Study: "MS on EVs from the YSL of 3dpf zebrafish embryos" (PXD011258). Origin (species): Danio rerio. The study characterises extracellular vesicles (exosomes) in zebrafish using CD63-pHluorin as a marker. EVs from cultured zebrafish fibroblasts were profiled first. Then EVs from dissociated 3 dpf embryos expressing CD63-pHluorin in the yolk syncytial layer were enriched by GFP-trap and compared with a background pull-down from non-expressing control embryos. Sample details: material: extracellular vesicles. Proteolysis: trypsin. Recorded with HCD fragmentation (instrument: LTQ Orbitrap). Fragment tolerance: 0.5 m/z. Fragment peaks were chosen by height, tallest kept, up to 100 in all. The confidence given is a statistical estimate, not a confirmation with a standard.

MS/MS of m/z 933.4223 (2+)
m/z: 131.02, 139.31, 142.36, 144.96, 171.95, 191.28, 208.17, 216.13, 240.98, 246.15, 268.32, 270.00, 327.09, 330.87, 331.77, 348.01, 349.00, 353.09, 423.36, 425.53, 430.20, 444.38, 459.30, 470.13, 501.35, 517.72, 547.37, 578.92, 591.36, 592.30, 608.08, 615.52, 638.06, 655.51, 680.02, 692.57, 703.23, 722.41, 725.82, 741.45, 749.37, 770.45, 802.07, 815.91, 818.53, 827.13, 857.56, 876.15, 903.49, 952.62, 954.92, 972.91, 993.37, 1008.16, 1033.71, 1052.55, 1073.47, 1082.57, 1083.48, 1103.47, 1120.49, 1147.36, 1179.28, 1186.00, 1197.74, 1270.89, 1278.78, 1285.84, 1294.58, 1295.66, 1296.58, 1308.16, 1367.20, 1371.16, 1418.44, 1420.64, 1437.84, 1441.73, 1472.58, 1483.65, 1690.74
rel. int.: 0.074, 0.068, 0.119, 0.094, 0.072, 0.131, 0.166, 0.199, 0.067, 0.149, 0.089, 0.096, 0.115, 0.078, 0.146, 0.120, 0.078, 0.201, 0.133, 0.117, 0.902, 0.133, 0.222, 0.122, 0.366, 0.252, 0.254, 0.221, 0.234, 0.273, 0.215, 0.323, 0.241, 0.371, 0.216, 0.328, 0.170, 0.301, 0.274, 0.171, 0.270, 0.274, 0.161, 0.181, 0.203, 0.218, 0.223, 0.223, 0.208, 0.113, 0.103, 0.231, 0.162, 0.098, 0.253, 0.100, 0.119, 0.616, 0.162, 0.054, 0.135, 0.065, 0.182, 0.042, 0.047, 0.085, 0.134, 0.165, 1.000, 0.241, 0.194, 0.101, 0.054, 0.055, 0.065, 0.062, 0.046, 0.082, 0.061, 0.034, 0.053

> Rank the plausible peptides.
{"(ac)-ASQDQPDPQNQNAPSAR": "99%"}

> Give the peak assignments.
y2 (246.15); y4 (430.20); b4 (444.38); y5 (501.35); y6 (615.52); y8 (857.56); y10 (1082.57); y10 iso1 (1083.48); y11 (1197.74); y12 (1294.58); y12 iso1 (1295.66); b13-H2O (1418.44)

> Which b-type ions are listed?
b4.